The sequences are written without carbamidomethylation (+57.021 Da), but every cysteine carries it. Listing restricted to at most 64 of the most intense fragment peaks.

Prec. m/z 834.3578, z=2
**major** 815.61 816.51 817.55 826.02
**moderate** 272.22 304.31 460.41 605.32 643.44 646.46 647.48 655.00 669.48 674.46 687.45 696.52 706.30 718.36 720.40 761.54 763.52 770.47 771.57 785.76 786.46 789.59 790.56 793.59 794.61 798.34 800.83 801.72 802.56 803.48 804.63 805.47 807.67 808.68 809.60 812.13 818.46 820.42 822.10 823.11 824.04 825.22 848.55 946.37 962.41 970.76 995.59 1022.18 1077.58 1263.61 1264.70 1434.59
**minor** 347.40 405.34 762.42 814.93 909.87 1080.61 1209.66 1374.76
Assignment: M[Oxidation]EQGEDNSDGELISK
Reliability: firm, 99%
Modified residues: oxidation on M1 | Elemental formula: C65H106N18O31S | Calculated monoisotopic mass: 1666.6992 Da | Precursor mass error: +1.1 ppm | Explained intensity: 22% | Cleavages seen: 10 of 14 | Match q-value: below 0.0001 | Precursor neutral mass: 1666.701 Da | Order not shown by the fragments: M1-E2, G4-E5, G10-E11, S14-K15
Fragment assignments: 347.40: y3, 405.34: b3, 460.41: y4, 646.46: y6, 696.52: y13^2+, 706.30: b6, 761.54: y7, 820.42: b7, 825.22: precursor-H2O^2+, 848.55: y8, 1077.58: y10, 1263.61: y12, 1264.70: y12 iso1, 1434.59: b13

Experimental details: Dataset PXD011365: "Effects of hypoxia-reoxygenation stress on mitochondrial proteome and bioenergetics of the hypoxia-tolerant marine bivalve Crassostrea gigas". Derived from Magallana gigas. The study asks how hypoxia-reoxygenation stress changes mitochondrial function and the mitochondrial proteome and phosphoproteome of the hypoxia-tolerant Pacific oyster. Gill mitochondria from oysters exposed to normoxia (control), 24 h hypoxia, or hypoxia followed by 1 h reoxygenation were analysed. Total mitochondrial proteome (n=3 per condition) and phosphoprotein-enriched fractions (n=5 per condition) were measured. Sample conditions: material: gill mitochondria; extract: phosphoprotein-enriched mitochondrial proteins. The digest was prepared with trypsin. MS2 resolution: low (0.5 m/z tolerance).